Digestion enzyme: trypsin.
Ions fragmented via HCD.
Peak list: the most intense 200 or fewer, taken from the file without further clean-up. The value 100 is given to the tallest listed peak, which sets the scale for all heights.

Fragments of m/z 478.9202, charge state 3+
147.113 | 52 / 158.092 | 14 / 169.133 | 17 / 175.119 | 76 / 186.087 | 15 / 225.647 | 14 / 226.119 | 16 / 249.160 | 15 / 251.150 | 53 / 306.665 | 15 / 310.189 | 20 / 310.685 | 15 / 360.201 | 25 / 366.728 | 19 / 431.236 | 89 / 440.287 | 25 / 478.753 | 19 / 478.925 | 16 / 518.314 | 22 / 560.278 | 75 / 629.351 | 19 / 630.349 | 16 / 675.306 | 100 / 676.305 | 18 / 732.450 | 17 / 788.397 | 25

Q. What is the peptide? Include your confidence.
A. KRNFTLDEAGQR
Confidence: almost certain, 99%

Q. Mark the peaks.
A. 175.12 -> y1, 360.20 -> y3, 431.24 -> y4, 560.28 -> y5, 675.31 -> y6, 788.40 -> y7, 158.09 -> y1-NH3, 629.35 -> b5-H2O, 186.09 -> int(GQ), 630.35 -> b5-H2O isotope, 676.31 -> y6 isotope

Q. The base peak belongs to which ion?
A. The ion y6 accounts for m/z 675.306: the last 6 residues (DEAGQR), charge 1+.

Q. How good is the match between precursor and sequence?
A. The theoretical value, m/z 478.9198, yields a relative error of +0.9 ppm.